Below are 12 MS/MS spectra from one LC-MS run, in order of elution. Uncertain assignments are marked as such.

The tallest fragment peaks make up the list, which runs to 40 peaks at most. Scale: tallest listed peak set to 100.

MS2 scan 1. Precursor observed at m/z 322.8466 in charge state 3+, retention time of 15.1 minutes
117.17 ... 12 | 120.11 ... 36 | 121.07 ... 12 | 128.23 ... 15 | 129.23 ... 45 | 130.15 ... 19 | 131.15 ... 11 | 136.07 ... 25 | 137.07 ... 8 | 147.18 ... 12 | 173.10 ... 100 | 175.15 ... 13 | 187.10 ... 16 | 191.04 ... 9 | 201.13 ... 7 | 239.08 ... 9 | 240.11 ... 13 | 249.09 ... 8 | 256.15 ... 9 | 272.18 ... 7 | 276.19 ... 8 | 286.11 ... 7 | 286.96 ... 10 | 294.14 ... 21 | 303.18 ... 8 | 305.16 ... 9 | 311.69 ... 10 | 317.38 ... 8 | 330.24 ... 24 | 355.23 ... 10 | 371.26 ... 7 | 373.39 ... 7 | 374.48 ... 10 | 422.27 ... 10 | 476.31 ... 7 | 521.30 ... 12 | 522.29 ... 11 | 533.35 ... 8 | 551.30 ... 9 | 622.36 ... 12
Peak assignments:
147.18  y1
294.14  y2
422.27  y3
551.30  y4
622.36  y5
311.69  y5++
355.23  y6++
201.13  b2
129.23  y1-H2O
533.35  y4-H2O
240.11  b3-H2O
173.10  a2 or b4++
276.19  y4++ or y2-H2O
120.11  F immonium
Candidates, best first:
1) SLGSAEKFK (0.99)

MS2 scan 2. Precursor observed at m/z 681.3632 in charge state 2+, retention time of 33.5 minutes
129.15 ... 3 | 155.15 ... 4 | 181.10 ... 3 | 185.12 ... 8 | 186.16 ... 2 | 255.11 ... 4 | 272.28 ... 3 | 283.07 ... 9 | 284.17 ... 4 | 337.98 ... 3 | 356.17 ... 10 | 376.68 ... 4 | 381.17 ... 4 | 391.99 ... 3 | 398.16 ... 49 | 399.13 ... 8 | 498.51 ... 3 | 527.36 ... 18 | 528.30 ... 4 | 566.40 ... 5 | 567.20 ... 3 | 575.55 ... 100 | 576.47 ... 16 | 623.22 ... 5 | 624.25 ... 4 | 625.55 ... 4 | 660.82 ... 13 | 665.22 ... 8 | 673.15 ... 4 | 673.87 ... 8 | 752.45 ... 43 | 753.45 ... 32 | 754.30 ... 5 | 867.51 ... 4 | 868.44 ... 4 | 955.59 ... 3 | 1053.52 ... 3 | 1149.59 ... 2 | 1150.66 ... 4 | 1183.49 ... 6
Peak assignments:
272.28  y2
527.36  y5
752.45  y8
376.68  y8++
867.51  y9
498.51  y10++
1149.59  y12
575.55  y12++
255.11  y2-NH3
185.12  a2
528.30  y5 M+1
Candidates, best first:
1) LVPGQDPGAPASPR (0.90)

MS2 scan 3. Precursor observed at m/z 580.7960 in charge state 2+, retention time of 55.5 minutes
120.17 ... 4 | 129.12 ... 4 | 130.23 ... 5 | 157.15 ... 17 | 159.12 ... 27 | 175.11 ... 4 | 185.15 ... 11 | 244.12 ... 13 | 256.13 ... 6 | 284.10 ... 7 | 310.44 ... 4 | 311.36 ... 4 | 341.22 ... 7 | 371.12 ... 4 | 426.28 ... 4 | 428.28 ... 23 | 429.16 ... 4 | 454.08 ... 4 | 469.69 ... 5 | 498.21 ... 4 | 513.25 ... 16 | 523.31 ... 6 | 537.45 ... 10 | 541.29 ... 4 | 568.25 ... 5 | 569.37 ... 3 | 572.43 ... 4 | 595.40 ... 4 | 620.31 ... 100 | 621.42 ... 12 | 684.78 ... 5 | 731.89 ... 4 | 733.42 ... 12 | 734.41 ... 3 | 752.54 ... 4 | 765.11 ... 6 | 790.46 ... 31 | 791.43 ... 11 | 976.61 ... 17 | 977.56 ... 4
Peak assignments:
175.11  y1
620.31  y5
733.42  y6
790.46  y7
976.61  y8
537.45  y9++
185.15  b2
371.12  b3
428.28  b4
541.29  b5
513.25  a5
157.15  a2 or y1-H2O
159.12  W immonium
429.16  b4 M+1
621.42  y5 M+1
734.41  y6 M+1
791.43  y7 M+1
977.56  y8 M+1
Candidates, best first:
1) SPWGIPANYR (0.99)

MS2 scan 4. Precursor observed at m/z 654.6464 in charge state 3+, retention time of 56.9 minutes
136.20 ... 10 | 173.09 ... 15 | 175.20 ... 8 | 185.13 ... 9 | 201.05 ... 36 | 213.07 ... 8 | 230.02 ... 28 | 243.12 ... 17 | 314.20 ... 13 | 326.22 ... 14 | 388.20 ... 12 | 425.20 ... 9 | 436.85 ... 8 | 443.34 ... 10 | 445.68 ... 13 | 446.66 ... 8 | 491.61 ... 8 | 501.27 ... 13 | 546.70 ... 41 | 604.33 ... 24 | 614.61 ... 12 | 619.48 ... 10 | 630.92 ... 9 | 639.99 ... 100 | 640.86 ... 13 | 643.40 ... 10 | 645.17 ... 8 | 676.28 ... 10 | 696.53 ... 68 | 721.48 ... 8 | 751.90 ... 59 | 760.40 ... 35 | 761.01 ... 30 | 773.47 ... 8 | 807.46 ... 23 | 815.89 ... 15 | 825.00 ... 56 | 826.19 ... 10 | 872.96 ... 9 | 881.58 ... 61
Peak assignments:
175.20  y1
445.68  y7++
546.70  y9++
604.33  y10++
639.99  y11++
696.53  y12++
760.40  y13++
825.00  y14++
881.58  y15++
201.05  b2
314.20  b3
443.34  b4
815.89  y14-H2O++
425.20  b4-H2O
173.09  a2
630.92  y11-H2O++ or y16+++
Candidates, best first:
1) AELEQIADSDEVREAMR (0.99)

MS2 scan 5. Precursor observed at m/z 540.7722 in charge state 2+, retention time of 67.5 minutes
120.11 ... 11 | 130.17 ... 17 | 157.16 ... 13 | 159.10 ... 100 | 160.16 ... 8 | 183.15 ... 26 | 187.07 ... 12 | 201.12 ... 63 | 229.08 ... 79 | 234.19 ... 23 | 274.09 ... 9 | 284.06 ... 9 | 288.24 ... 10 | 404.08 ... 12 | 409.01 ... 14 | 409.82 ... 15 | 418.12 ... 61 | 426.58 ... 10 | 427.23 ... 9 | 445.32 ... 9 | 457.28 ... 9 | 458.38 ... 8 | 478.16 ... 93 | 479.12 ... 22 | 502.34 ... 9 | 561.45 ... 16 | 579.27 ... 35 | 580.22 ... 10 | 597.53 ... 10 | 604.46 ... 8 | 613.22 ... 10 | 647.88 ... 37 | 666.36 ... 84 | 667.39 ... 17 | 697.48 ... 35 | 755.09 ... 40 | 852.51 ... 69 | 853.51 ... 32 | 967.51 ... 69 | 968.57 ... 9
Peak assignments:
234.19  y2
478.16  y4
579.27  y5
666.36  y6
852.51  y7
967.51  y8
229.08  b2
502.34  b4
130.17  y1-NH3
201.12  a2
120.11  F immonium
159.10  W immonium
479.12  y4 M+1
580.22  y5 M+1
667.39  y6 M+1
853.51  y7 M+1
968.57  y8 M+1
Candidates, best first:
1) IDWSTPFSK (0.99)

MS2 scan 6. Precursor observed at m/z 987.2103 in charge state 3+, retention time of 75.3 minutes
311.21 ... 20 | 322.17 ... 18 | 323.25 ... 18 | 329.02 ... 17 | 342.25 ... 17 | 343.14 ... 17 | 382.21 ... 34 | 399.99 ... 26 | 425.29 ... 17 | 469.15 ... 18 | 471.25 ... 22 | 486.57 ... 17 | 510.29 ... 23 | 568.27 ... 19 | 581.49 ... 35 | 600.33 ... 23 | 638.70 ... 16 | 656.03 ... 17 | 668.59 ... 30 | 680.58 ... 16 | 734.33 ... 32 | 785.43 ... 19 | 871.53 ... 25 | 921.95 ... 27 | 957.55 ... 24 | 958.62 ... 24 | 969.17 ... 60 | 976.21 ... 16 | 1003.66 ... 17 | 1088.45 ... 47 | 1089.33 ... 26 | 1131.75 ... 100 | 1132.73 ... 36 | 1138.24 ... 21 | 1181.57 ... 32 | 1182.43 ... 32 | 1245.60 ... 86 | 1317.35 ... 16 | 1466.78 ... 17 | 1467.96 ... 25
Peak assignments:
425.29  y3
1466.78  y13
734.33  y13++
1088.45  y21++
1131.75  y22++
1181.57  y23++
1245.60  y25++
958.62  y29+++
329.02  b3
399.99  b4
471.25  b5
785.43  b9
311.21  b3-H2O
382.21  b4-H2O
510.29  b6-H2O
Candidates, best first:
1) SLQAAGAVSPAAPVSADPLAQTPLHALHLR (0.90)

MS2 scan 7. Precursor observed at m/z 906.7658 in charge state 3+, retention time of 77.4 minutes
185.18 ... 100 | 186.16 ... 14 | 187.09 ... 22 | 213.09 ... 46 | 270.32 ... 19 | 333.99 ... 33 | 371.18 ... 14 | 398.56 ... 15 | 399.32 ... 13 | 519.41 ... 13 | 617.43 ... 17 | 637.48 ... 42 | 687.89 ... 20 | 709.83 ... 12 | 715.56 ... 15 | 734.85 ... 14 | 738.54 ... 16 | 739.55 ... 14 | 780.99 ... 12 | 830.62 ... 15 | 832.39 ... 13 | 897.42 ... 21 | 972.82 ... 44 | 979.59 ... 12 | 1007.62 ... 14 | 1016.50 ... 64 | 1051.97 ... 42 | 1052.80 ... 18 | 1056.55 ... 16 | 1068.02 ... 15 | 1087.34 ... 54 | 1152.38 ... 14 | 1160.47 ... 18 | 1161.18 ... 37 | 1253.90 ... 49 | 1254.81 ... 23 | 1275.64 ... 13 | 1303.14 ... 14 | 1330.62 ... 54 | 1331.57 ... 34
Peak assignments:
637.48  y5
738.54  y6
1056.55  y9
1330.62  y12
715.56  y13++
780.99  y14++
972.82  y18++
1051.97  y20++
1087.34  y21++
1160.47  y22++
1253.90  y24++
1303.14  y25++
213.09  b2
270.32  b3
617.43  b6
185.18  a2
832.39  b9 or b17++
1331.57  y12 M+1
Candidates, best first:
1) LVGEFAASGLVNMVGGC[Carbamidomethyl]C[Carbamidomethyl]GTTPDHIR (0.99)

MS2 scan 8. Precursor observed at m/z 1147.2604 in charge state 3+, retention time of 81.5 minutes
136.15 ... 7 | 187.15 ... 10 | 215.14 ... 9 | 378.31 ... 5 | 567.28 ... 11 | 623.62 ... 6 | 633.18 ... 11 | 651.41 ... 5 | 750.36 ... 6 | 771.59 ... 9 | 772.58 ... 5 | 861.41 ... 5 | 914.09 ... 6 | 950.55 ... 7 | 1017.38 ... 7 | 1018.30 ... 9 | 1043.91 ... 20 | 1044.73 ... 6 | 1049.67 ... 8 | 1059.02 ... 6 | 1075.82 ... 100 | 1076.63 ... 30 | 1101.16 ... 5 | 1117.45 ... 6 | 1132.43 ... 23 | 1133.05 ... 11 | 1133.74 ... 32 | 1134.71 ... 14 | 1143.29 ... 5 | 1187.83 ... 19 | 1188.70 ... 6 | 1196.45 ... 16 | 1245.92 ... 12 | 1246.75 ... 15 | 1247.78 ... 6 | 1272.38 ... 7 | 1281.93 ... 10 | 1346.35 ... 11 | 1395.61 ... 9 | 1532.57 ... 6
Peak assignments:
771.59  y7
1133.74  y11
567.28  y11++
1246.75  y12
1075.82  y21++
1132.43  y22++
1196.45  y23++
1245.92  y24++
1395.61  y27++
215.14  b2
378.31  b3
651.41  b6
750.36  b7
950.55  b9
1049.67  b10
1018.30  y20-H2O++
1272.38  y25-H2O++
861.41  b8-H2O
187.15  a2
136.15  Y immonium
772.58  y7 M+1
1134.71  y11 M+1
1247.78  y12 M+1
Candidates, best first:
1) TLYSGEVEAVQLPGSEGEM[Oxidation]TVLPGHAPVLTTLK (0.90)

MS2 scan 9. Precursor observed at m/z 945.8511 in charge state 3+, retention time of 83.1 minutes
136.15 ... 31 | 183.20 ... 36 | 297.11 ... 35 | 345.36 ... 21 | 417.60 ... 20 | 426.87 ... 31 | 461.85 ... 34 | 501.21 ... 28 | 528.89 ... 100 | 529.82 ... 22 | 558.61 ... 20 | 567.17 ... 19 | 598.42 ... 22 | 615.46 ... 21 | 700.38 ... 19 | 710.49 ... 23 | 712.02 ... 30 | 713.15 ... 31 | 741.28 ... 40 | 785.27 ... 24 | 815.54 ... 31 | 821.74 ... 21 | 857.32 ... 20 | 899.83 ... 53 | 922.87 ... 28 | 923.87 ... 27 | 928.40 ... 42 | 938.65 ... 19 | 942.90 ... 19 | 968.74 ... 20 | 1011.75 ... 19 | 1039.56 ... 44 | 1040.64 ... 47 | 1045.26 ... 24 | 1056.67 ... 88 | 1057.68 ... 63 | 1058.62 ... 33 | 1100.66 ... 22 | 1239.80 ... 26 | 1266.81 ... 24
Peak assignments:
558.61  y5
615.46  y6
1056.67  y10
528.89  y10++
1266.81  y12
1039.56  b10
785.27  b16++
598.42  y6-NH3
136.15  Y immonium
1057.68  y10 M+1
Candidates, best first:
1) AVRPC[Carbamidomethyl]GIVSVPGVYGGPIPVNMGAIVQK (0.90)

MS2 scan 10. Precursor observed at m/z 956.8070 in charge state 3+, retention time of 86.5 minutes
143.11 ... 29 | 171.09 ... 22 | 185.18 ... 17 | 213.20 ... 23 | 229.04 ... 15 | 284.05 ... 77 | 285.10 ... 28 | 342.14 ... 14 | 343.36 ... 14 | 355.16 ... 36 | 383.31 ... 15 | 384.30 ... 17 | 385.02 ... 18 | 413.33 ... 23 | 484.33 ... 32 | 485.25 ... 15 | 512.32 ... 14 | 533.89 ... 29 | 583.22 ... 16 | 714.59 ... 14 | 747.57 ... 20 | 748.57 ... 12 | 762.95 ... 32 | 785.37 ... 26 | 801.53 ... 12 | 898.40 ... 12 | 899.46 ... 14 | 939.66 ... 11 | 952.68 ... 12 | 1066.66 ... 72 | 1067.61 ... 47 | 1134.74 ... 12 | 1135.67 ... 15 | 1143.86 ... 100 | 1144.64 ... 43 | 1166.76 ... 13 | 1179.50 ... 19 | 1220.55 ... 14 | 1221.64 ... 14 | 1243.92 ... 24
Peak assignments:
785.37  y7
898.40  y8
533.89  y10++
1143.86  y21++
762.95  y21+++
1179.50  y22++
171.09  b2
284.05  b3
512.32  b5
952.68  b10
229.04  y2-NH3
899.46  y16-H2O++
1134.74  y21-H2O++
143.11  a2
484.33  a5
383.31  y3 or b4
583.22  b6 or y11++
1066.66  y10 or y19++
1243.92  y23++ or b24++
Candidates, best first:
1) AVLVEAPGSQTFEMQDVPAIAEAMHAR (0.90)

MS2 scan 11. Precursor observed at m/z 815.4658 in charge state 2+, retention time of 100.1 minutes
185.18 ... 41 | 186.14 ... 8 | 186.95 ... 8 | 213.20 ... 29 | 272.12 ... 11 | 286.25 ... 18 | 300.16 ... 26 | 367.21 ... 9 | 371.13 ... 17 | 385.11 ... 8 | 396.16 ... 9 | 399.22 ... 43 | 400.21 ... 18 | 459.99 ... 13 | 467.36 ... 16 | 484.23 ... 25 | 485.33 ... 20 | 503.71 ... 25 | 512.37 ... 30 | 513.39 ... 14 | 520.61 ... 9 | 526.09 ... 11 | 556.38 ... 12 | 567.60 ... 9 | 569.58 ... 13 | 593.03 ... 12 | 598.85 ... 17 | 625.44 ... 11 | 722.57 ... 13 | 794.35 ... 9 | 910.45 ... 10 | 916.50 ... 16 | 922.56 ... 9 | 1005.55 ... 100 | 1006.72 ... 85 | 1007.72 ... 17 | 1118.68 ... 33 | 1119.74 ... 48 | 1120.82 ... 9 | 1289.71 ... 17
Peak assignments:
1005.55  y9
1118.68  y10
213.20  b2
399.22  b4
512.37  b5
625.44  b6
185.18  a2
722.57  b7 or y6
Candidates, best first:
1) IVEGILPSVETFLGR (0.90)

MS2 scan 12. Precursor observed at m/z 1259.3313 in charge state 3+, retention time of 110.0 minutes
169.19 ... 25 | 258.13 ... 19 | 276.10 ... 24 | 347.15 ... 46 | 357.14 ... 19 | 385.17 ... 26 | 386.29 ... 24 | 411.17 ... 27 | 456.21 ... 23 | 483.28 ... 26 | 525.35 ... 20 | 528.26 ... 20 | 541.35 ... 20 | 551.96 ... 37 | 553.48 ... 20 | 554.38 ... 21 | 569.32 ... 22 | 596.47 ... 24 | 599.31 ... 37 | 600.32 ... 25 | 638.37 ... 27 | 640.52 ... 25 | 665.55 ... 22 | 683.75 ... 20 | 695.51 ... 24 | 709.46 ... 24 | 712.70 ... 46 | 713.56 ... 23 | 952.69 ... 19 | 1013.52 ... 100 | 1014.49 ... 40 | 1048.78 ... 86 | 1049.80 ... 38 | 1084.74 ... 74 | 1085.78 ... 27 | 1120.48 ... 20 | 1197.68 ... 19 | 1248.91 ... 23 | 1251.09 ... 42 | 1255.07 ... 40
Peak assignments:
276.10  y2
347.15  y3
1013.52  y10
1084.74  y11
1197.68  y12
599.31  y12++
1120.48  y23++
385.17  b4
569.32  b6
258.13  y2-H2O
357.14  a4
541.35  b12++ or a6
1014.49  y10 M+1
1085.78  y11 M+1
Candidates, best first:
1) EALALAASAGPEDEVLVLLSGGGSANWIAPAGNLTLAEK (0.45)
2) EALAIAASAGPEDEVLVLLSGGGSANWIAPAGNLTLAEK (0.45)
I/L variants: identical fragment masses.

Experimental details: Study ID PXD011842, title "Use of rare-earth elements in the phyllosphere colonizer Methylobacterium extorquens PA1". The sample originates from Methylorubrum extorquens PA1. The study examines how rare-earth elements such as La3+ regulate methanol dehydrogenases and other proteins in the phyllosphere bacterium Methylobacterium extorquens PA1. Proteomes of bacteria recovered from Arabidopsis thaliana leaves (in planta) were compared with those of bacteria grown on plates, and La3+-regulated proteins were identified in defined media. Recorded for this sample: strain: PA1; material: bacterial cells. The proteins were cleaved with trypsin. Tandem mass spectra were obtained on Orbitrap Fusion by means of HCD fragmentation. Fragment tolerance: 0.5 m/z.